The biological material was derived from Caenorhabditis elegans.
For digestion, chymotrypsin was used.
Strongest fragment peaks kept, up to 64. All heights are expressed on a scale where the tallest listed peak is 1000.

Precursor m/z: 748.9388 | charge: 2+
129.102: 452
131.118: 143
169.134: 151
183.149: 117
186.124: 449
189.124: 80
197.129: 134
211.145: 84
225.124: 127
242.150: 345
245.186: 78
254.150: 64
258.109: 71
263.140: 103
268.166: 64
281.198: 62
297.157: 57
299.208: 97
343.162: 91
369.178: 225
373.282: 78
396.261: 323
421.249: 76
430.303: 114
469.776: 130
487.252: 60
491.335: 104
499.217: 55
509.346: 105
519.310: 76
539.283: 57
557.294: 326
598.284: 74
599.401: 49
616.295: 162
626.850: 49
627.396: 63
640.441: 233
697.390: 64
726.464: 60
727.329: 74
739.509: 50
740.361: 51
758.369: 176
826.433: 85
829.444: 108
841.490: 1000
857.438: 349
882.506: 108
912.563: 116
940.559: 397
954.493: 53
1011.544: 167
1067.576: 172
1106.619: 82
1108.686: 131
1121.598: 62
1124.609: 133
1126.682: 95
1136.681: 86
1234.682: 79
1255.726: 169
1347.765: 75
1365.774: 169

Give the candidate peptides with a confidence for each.
IQEGSKDVPIGKLL (99%)

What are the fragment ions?
b8: 857.438
b2: 242.150
int. PIGK: 396.261
y6: 640.441
b7: 758.369
b10: 1067.576
y12: 1255.726
b13: 1365.774
b2-NH3: 225.124
y4: 430.303
a8: 829.444
int. PIGKL: 509.346
int. IGK: 299.208
y11: 1126.682
b12-H2O: 1234.682
y3: 373.282
y2: 245.186
b13-H2O: 1347.765
int. PIG: 268.166
b9: 954.493
b7-H2O: 740.361
y7: 739.509
b12^2: 626.850